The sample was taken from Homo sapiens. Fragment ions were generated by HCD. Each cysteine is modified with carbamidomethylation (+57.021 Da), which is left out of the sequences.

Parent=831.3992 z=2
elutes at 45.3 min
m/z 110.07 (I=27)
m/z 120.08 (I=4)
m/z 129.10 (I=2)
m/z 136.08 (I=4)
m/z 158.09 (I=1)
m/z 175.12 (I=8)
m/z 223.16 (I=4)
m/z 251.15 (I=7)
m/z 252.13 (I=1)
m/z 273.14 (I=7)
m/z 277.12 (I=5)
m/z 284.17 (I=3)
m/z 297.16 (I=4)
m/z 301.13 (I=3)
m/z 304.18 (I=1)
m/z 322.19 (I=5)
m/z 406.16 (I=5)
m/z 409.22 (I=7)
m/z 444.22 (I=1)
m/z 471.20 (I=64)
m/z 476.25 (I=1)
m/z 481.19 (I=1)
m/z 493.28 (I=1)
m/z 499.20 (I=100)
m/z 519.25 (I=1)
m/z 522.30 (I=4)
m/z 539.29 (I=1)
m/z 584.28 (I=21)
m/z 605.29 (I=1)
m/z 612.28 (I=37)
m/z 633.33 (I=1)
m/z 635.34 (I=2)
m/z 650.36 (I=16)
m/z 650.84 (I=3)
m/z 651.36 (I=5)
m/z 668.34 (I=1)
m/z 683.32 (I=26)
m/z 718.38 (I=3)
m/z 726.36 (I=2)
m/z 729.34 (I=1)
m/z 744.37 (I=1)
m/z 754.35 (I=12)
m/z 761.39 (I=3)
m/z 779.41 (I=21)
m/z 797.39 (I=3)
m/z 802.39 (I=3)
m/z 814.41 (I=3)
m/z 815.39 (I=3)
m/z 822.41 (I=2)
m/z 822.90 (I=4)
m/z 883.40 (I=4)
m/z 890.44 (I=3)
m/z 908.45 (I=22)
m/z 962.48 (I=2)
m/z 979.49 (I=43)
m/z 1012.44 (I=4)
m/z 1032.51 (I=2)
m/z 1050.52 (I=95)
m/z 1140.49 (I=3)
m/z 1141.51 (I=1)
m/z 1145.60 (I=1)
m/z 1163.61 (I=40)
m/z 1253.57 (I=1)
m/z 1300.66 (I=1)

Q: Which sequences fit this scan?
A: [Gln->pyro-Glu]-QSYHLAAEEQLSFR
How sure: confident
Competing matches: -

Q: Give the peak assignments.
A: 175.12: y1; 322.19: y2; 409.22: y3; 522.30: y4; 650.36: y5; 779.41: y6; 908.45: y7; 979.49: y8; 1050.52: y9; 1163.61: y10; 1300.66: y11; 650.84: y11^2+; 499.20: b4; 612.28: b5; 683.32: b6; 754.35: b7; 883.40: b8; 1012.44: b9; 1140.49: b10; 158.09: y1-NH3; 304.18: y2-H2O; 633.33: y5-NH3; 761.39: y6-H2O; 890.44: y7-H2O; 1032.51: y9-H2O; 1145.60: y10-H2O; 481.19: b4-H2O; 471.20: a4; 584.28: a5; 726.36: a7; 822.90: prec-NH3^2+; 223.16: internal HL-CO; 251.15: internal HL; 273.14: internal YH-CO; 301.13: internal YH; 476.25: internal QLSF; 110.07: imm(H); 120.08: imm(F); 136.08: imm(Y)

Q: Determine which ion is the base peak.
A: m/z 499.20, ion b4, the first 4 residues (QSYH), charge 1+.